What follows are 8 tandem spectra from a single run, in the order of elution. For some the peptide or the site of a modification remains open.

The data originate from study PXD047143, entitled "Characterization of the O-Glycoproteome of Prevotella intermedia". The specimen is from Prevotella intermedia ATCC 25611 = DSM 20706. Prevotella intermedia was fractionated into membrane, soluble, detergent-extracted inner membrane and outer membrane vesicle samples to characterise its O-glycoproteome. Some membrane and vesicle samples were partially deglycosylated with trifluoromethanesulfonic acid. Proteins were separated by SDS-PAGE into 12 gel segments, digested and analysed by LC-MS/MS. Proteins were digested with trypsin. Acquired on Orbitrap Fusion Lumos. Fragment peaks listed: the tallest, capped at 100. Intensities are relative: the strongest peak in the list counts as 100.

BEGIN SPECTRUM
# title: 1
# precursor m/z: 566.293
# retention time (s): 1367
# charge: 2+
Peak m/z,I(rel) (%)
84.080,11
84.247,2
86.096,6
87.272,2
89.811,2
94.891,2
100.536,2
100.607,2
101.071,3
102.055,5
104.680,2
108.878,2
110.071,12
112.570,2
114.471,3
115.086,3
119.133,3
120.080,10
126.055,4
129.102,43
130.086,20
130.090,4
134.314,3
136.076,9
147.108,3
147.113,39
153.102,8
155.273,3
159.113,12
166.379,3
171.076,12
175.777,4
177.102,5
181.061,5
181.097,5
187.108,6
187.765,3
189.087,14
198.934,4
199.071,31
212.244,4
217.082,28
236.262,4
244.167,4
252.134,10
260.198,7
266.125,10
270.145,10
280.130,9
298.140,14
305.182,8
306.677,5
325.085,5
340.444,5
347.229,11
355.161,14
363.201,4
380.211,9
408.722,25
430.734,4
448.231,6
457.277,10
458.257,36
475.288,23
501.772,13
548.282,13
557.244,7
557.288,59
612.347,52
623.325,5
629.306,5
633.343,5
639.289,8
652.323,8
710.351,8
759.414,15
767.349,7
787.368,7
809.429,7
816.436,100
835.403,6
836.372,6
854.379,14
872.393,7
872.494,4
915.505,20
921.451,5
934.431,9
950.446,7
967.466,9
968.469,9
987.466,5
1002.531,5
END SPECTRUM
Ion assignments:
- 147.11: y1 +K
- 260.20: y2 +L
- 347.23: y3 +S
- 475.29: y4 +Q
- 612.35: y5 +H
- 306.68: y5++
- 759.41: y6 +F
- 380.21: y6++
- 816.44: y7 +G
- 408.72: y7++
- 915.51: y8 +V
- 458.26: y8++
- 1002.53: y9 +S
- 501.77: y9++
- 217.08: b2 +ES
- 872.39: b8
- 129.10: y1-H2O
- 130.09: y1-NH3
- 457.28: y4-H2O
- 199.07: b2-H2O
- 298.14: b3-H2O
- 355.16: b4-H2O
- 639.29: b6-H2O
- 767.35: b7-H2O
- 854.38: b8-H2O
- 967.47: b9-H2O
- 102.06: a1
- 189.09: a2
- 557.29: prec-H2O++
- 159.11: internal-SV-CO
- 187.11: internal-SV
- 266.13: internal-HQ
- 84.08: Imm-K-NH3
- 86.10: Imm-L/I
- 101.07: Imm-Q
- 110.07: Imm-H
- 120.08: Imm-F
- 968.47: b9-H2O isotope
Assignment: ESVGFHQSLK
Estimated confidence: near certain, 99%
Formula: C50H78N14O16; Explained intensity: 72%

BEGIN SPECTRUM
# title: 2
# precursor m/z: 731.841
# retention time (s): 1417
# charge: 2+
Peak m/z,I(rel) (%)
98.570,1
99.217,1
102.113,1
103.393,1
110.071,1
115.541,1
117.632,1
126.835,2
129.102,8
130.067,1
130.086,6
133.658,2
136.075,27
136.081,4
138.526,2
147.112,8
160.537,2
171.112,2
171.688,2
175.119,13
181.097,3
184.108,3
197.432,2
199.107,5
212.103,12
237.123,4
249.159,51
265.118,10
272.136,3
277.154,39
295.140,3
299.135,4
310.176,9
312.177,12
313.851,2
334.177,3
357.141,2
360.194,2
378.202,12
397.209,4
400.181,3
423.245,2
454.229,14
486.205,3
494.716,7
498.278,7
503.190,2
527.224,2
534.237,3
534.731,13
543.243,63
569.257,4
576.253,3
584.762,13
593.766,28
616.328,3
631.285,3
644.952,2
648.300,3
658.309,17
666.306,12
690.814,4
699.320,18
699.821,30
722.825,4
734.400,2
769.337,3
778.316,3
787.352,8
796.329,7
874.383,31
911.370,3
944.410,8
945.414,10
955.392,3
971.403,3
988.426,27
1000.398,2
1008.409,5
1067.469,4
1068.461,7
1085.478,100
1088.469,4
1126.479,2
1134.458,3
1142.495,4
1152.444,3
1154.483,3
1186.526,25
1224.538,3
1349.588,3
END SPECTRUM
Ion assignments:
- 175.12: y1 +R
- 312.18: y2 +H
- 498.28: y4 +SV
- 658.31: y5 +C[Carbamidomethyl]
- 787.35: y6 +E
- 874.38: y7 +S
- 988.43: y8 +N
- 494.72: y8++
- 1085.48: y9 +P
- 543.24: y9++
- 1186.53: y10 +T
- 593.77: y10++
- 1349.59: y11 +Y
- 277.15: b2 +IY
- 378.20: b3 +T
- 769.34: y6-H2O
- 971.40: y8-NH3
- 486.21: y8-NH3++
- 1067.47: y9-H2O
- 1068.46: y9-NH3
- 534.24: y9-H2O++
- 534.73: y9-NH3++
- 584.76: y10-H2O++
- 360.19: b3-H2O
- 249.16: a2
- 171.11: internal-TP-CO
- 181.10: internal-TP-H2O
- 184.11: internal-PN-CO
- 199.11: internal-TP
- 212.10: internal-PN
- 237.12: internal-YT-CO
- 265.12: internal-YT
- 299.14: internal-PNS
- 400.18: internal-TPNS
- 110.07: Imm-H
- 136.08: Imm-Y
Assignment: IYTPNSEC[Carbamidomethyl]SVHR
Estimated confidence: near certain, 99%
Formula: C61H95N19O21S; Explained intensity: 70%

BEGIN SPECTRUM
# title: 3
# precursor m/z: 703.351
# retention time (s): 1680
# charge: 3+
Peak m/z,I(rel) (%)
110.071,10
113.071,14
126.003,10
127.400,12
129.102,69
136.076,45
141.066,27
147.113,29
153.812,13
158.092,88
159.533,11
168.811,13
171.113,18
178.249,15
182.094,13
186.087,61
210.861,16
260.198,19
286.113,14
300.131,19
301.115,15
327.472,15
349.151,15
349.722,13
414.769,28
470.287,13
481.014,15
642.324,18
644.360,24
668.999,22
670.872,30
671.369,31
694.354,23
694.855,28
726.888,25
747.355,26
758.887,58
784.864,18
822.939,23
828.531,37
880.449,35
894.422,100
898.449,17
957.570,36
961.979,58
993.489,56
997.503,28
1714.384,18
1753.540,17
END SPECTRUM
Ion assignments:
- 147.11: y1 +K
- 260.20: y2 +L
- 828.53: y7
- 414.77: y7++
- 957.57: y8 +E
- 758.89: y13++
- 822.94: y14++ +K
- 880.45: y15++ +D
- 961.98: y16++ +Y
- 997.50: y17++ +A
- 186.09: b2 +NA
- 349.15: b3 +Y
- 129.10: y1-H2O
- 470.29: y8-H2O++
- 726.89: y13-CH4SO++
- 158.09: a2
- 136.08: Imm-Y
Assignment: NAYDKPEM[Oxidation]GEEGVK[Carbamidomethyl]NLLK
Estimated confidence: likely, 70%

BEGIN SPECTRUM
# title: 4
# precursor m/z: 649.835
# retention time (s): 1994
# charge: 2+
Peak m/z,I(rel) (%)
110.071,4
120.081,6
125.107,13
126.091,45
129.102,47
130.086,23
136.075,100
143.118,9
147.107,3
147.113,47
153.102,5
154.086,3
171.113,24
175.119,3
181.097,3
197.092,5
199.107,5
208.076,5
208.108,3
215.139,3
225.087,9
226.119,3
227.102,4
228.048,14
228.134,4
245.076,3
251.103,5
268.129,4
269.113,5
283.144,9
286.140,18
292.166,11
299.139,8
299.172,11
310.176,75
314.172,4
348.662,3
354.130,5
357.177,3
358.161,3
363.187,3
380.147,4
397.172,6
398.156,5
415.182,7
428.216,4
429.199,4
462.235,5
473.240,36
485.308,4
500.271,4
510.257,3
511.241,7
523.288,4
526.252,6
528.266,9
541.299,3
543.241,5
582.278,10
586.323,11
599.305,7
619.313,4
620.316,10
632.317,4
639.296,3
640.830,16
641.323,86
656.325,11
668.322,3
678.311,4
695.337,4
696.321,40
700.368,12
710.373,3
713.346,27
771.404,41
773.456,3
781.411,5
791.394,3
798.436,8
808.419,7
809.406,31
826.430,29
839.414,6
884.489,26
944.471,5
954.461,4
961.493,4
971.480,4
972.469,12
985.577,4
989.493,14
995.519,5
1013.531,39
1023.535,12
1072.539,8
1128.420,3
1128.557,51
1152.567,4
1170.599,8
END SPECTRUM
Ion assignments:
- 147.11: y1 +K
- 310.18: y2 +Y
- 473.24: y3 +Y
- 586.32: y4 +I
- 700.37: y5 +N
- 771.40: y6 +A
- 884.49: y7 +L
- 1013.53: y8 +E
- 1128.56: y9 +D
- 171.11: b1 +[Acetyl]-K
- 286.14: b2 +D
- 415.18: b3 +E
- 528.27: b4 +L
- 599.31: b5 +A
- 713.35: b6 +N
- 357.18: b6++
- 826.43: b7 +I
- 989.49: b8 +Y
- 1152.57: b9 +Y
- 129.10: y1-H2O
- 130.09: y1-NH3
- 292.17: y2-H2O
- 995.52: y8-H2O
- 268.13: b2-H2O
- 269.11: b2-NH3
- 397.17: b3-H2O
- 398.16: b3-NH3
- 510.26: b4-H2O
- 511.24: b4-NH3
- 582.28: b5-NH3
- 695.34: b6-H2O
- 696.32: b6-NH3
- 348.66: b6-NH3++
- 808.42: b7-H2O
- 809.41: b7-NH3
- 971.48: b8-H2O
- 972.47: b8-NH3
- 143.12: a1
- 500.27: a4
- 798.44: a7
- 961.49: a8
- 640.83: prec-H2O++
- 641.32: prec-NH3++
- 228.13: internal-NI
- 245.08: internal-DE
- 299.17: internal-LAN
- 314.17: internal-ELA
- 358.16: internal-DEL
- 428.22: internal-ELAN
- 429.20: internal-DELA
- 462.24: internal-ANIY
- 136.08: Imm-Y
Assignment: [Acetyl]-KDELANIYYK
Estimated confidence: very likely, 90%
Formula: C60H91N13O19; Explained intensity: 77%

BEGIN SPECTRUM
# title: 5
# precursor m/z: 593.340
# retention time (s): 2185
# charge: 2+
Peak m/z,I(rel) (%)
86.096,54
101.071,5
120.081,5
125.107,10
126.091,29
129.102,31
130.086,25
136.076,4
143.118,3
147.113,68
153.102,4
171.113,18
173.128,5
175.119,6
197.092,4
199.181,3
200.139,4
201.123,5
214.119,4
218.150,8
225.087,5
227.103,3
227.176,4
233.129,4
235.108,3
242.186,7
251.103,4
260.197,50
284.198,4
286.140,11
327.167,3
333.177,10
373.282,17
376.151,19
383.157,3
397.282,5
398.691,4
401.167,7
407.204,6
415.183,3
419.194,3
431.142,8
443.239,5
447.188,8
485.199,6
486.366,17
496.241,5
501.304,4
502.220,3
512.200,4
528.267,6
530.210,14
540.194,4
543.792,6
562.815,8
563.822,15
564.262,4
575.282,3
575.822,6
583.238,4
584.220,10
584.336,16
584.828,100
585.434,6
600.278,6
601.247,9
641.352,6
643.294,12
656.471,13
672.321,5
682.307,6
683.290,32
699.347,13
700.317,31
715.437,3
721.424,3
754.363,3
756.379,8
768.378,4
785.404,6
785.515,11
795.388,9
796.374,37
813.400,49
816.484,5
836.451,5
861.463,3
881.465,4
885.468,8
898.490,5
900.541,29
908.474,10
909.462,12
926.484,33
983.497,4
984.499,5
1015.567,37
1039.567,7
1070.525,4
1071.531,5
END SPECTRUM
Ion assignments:
- 147.11: y1 +K
- 260.20: y2 +I
- 373.28: y3 +L
- 486.37: y4 +L
- 585.43: y5 +V
- 656.47: y6 +A
- 785.52: y7 +E
- 900.54: y8 +D
- 1015.57: y9 +D
- 171.11: b1 +[Acetyl]-K
- 286.14: b2 +D
- 401.17: b3 +D
- 530.21: b4 +E
- 601.25: b5 +A
- 700.32: b6 +V
- 813.40: b7 +L
- 407.20: b7++
- 926.48: b8 +L
- 1039.57: b9 +I
- 129.10: y1-H2O
- 130.09: y1-NH3
- 242.19: y2-H2O
- 383.16: b3-H2O
- 512.20: b4-H2O
- 583.24: b5-H2O
- 584.22: b5-NH3
- 682.31: b6-H2O
- 683.29: b6-NH3
- 795.39: b7-H2O
- 796.37: b7-NH3
- 398.69: b7-NH3++
- 908.47: b8-H2O
- 909.46: b8-NH3
- 143.12: a1
- 672.32: a6
- 785.40: a7
- 898.49: a8
- 584.34: prec-H2O++
- 584.83: prec-NH3++
- 199.18: internal-LL-CO
- 227.18: internal-LL
- 284.20: internal-AVL
- 397.28: internal-AVLL
- 415.18: internal-DEAV
- 431.14: internal-DDEA
- 86.10: Imm-L/I
Assignment: [Acetyl]-KDDEAVLLIK
Estimated confidence: very likely, 90%
Formula: C53H92N12O18; Explained intensity: 72%

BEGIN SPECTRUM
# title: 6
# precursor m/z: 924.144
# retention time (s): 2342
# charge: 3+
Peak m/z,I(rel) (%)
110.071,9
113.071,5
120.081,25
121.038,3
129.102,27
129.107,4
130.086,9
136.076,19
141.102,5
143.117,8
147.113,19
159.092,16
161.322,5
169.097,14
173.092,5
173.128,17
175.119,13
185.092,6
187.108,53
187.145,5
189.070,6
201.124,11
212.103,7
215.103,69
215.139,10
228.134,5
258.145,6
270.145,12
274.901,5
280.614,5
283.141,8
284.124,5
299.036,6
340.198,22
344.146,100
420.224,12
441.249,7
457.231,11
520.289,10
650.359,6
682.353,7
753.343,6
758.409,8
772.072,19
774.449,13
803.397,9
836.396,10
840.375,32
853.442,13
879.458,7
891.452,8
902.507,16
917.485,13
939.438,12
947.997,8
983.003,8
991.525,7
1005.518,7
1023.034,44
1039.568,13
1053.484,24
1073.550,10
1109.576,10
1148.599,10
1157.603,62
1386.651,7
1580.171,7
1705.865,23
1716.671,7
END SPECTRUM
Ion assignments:
- 147.11: y1 +K
- 420.22: y3 +SW
- 774.45: y6 +IQL
- 902.51: y7 +Q
- 1039.57: y8 +H
- 520.29: y8++
- 1705.87: y16
- 853.44: y16++
- 917.49: y17++ +K
- 1023.03: y19++ +PN
- 1073.55: y20++ +T
- 1157.60: y22++ +PA
- 215.10: b2 +DV
- 344.15: b3 +E
- 457.23: b4 +I
- 129.10: y1-H2O
- 130.09: y1-NH3
- 1148.60: y22-H2O++
- 187.11: a2
- 141.10: internal-PA-CO
- 169.10: internal-PA
- 173.09: internal-AT
- 173.13: internal-LS-CO
- 201.12: internal-LS
- 212.10: internal-PN
- 270.15: internal-PAT
- 340.20: internal-PNK
- 441.25: internal-TPNK
- 110.07: Imm-H
- 159.09: Imm-W
Assignment: DVEIPATPNKPN[Ammonia-loss]GGSTGLHQIQLSWK
Estimated confidence: long shot, 35%

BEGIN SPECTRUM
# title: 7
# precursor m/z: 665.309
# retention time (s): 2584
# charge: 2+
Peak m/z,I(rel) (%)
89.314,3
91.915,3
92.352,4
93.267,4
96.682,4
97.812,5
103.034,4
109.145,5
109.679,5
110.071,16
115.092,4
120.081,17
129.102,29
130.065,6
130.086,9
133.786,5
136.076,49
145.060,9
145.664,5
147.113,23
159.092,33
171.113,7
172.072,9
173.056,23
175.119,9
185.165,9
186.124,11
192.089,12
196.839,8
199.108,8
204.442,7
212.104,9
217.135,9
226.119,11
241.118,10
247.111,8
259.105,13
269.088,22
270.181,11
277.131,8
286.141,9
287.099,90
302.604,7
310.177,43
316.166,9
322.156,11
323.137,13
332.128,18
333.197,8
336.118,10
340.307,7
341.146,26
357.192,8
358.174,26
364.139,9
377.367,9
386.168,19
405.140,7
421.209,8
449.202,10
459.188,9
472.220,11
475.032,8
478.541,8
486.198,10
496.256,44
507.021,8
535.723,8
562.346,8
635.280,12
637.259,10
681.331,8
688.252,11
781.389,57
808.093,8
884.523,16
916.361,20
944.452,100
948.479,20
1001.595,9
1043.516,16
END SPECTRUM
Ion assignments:
- 147.11: y1 +K
- 310.18: y2 +Y
- 496.26: y3 +W
- 781.39: y6 +DGL
- 944.45: y7 +Y
- 1043.52: y8 +V
- 173.06: b2 +N[Deamidated]G
- 287.10: b3 +N
- 386.17: b4 +V
- 129.10: y1-H2O
- 130.09: y1-NH3
- 269.09: b3-H2O
- 145.06: a2
- 259.11: a3
- 358.17: a4
- 171.11: internal-GL
- 172.07: internal-GN
- 286.14: internal-DGL
- 336.12: internal-YDG
- 357.19: internal-GLW
- 449.20: internal-YDGL
- 472.22: internal-DGLW
- 136.08: Imm-Y
- 159.09: Imm-W
Assignment: N[Deamidated]GNVYDGLWYK
Estimated confidence: very likely, 95%
Formula: C62H84N14O19; Explained intensity: 56%

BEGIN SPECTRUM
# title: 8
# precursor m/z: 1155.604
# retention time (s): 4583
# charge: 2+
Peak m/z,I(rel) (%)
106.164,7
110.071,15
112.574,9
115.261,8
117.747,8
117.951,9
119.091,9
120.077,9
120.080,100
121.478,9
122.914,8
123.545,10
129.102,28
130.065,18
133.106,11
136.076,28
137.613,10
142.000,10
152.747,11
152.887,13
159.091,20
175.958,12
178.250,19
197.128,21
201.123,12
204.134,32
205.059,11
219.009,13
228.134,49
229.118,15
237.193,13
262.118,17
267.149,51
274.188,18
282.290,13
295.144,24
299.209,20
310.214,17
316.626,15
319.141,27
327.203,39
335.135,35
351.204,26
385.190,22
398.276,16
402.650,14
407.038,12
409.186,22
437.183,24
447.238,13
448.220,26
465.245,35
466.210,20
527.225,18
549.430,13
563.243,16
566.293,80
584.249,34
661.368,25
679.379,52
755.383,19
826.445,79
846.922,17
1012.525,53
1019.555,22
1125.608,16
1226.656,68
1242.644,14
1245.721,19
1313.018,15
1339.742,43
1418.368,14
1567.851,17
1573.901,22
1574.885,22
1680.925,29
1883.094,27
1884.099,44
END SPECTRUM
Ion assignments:
- 204.13: y2 +GK
- 351.20: y3 +F
- 465.25: y4 +N
- 566.29: y5 +T
- 679.38: y6 +L
- 826.45: y7 +F
- 1012.53: y8 +W
- 1125.61: y9 +L
- 1226.66: y10 +T
- 1339.74: y11 +I
- 1567.85: y13 +DL
- 1680.93: y14 +L
- 295.14: b2 +FF
- 409.19: b3 +N
- 466.21: b4 +G
- 129.10: y1-H2O
- 447.24: y4-H2O
- 448.22: y4-NH3
- 661.37: y6-H2O
- 267.15: a2
- 201.12: internal-LD-CO
- 229.12: internal-LD
- 262.12: internal-FN
- 319.14: internal-FNG
- 335.14: internal-NGY
- 120.08: Imm-F
- 136.08: Imm-Y
- 159.09: Imm-W
Assignment: FFNGYLDLITLWFLTNFGK with an M+1 precursor
Estimated confidence: near certain, 99%
Formula: C116H161N23O27; Explained intensity: 54%